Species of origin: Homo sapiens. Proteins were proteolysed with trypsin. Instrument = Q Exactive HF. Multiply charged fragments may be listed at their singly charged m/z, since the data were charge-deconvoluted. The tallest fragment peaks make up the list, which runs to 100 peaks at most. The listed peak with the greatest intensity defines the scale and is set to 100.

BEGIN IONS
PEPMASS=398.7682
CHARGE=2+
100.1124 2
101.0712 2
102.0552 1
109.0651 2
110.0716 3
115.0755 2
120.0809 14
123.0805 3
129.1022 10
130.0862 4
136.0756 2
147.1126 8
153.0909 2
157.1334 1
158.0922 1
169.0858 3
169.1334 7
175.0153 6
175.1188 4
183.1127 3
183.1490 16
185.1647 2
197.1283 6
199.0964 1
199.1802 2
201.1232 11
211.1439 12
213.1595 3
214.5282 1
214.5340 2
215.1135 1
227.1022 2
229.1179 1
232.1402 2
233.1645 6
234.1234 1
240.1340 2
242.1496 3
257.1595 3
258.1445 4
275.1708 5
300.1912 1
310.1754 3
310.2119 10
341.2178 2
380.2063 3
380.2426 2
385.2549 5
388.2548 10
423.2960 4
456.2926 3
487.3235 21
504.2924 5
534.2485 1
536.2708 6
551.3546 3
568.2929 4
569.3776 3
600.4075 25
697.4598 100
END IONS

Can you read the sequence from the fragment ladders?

The precursor is at m/z 398.7682, its charge is 2+, and its neutral mass is 795.522 Da.

With water plus a proton (19.018) as the starting point, the y ladder from the C-terminus reads:
y1 147.1126: +128.0948 = K
y2 275.1708: +128.0582 = Q
y3 388.2548: +113.0840 = L/I
y4 487.3235: +99.0687 = V
y5 600.4075: +113.0840 = L/I
y6 697.4598: +97.0523 = P
Last y -> MH+ (whole peptide): 99.07 = V

b series read N-terminus first; origin at a proton (1.007):
b2 197.1283: +196.1210 = a mass that would fit P + V
b3 310.2119: +113.0836 = L/I

For the matched peptide, VPLVLQK, the calculated mass is 795.522 Da. Caveat: nothing in these steps tells L from I.

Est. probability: 99%
Interpreted peaks:
697.4598: y(6)
600.4075: y(5)
487.3235: y(4)
183.1490: int PL-CO
211.1439: int PL
388.2548: y(3)
310.2119: b(3)
129.1022: y(1)-H2O
147.1126: y(1)
169.1334: a(2)
197.1283: b(2)
275.1708: y(2)
423.2960: int PLVL
130.0862: y(1)-NH3
258.1445: y(2)-NH3
242.1496: int LQ
213.1595: int LV
257.1595: y(2)-H2O
551.3546: int PLVLQ
185.1647: int LV-CO
101.0712: imm. Q
341.2178: int VLQ